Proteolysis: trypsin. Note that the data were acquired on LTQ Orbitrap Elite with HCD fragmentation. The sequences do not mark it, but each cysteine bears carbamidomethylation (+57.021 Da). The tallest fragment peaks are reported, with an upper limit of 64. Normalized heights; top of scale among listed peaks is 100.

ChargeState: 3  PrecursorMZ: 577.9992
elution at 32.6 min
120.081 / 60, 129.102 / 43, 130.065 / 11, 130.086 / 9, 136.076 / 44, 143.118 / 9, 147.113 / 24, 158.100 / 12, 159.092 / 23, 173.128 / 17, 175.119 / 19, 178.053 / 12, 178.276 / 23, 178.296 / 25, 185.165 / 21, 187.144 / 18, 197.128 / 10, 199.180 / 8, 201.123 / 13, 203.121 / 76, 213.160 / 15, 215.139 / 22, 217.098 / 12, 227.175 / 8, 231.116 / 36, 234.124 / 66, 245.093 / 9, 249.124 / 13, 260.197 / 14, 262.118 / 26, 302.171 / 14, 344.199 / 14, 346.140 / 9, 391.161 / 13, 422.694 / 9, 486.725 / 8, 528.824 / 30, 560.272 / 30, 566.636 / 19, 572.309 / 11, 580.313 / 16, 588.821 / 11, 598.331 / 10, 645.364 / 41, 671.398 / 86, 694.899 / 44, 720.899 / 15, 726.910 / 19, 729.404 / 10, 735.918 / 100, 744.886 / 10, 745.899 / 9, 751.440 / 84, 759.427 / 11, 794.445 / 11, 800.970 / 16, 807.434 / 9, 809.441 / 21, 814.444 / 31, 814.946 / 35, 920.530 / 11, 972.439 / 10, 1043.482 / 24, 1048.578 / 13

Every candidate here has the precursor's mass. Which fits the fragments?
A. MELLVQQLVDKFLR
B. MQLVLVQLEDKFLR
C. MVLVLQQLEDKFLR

C
Looking at matched b and y ions, we get 2 for A, 5 for B and 10 for C.

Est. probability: 99%
Peak identities: 120.081 is imm(F); 175.119 is y1; 203.121 is a2; 231.116 is b2; 344.199 is b3; 580.313 is y9-NH3++; 588.821 is y9++; 645.364 is y10++; 694.899 is y11++; 751.440 is y12++; 800.970 is y13++; 807.434 is y6; 1048.578 is y8